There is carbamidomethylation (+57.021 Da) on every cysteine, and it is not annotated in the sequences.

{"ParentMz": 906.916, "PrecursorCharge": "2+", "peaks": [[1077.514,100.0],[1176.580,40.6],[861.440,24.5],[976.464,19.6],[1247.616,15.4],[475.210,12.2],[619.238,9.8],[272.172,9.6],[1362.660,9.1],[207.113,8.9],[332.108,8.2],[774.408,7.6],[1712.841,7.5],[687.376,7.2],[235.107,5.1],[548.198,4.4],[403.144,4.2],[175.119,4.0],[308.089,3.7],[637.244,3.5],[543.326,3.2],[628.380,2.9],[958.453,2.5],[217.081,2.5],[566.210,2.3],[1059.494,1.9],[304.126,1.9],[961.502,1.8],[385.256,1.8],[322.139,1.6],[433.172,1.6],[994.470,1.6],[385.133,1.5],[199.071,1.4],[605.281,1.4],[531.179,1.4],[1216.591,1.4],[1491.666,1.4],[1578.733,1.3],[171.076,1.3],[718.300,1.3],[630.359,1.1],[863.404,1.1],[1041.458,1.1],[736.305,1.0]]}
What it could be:
#1 SFSEDAVTDSSGSGTLPR, high
Mods: none
Molecular formula: C74H117N21O32
Calculated mass: 1811.8174 Da
Cleavages seen: 16 of 17
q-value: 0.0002
Protein's organism: Homo sapiens
Precursor neutral mass: 1811.817 Da
Stretches of unproven order: G14-T15
Assignments: 1077.514 y11, 1176.580 y12, 861.440 y9, 976.464 y10, 1247.616 y13, 619.238 b6-H2O, 272.172 y2, 1362.660 y14, 207.113 a2, 332.108 int SED, 774.408 y8, 687.376 y7, 235.107 b2, 548.198 b5-H2O, 403.144 int SEDA, 175.119 y1, 637.244 b6, 543.326 y5, 958.453 y10-H2O, 217.081 int SE, 566.210 b5, 1059.494 y11-H2O, 304.126 b3-H2O, 385.256 y3, 322.139 b3, 433.172 b4-H2O, 199.071 int SE-H2O, 1491.666 y15, 1578.733 y16, 718.300 b7-H2O, 630.359 y6, 863.404 y17^2, 736.305 b7

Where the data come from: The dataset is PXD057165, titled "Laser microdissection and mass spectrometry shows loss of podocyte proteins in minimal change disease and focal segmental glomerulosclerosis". Sample organism: Homo sapiens. Observational proteomic study comparing podocyte proteins in laser-microdissected glomeruli from kidney biopsies of adults with minimal change disease and primary focal segmental glomerulosclerosis against membranous nephropathy (proteinuric control) and time-zero kidney transplant biopsies (nonproteinuric control). Each case was processed and analysed separately by label-free LC-MS/MS. Conditions of this sample: material: kidney glomeruli (laser-microdissected, FFPE biopsy); clinical group: primary focal segmental glomerulosclerosis. enzyme=trypsin. The mass spectrometer was Q Exactive.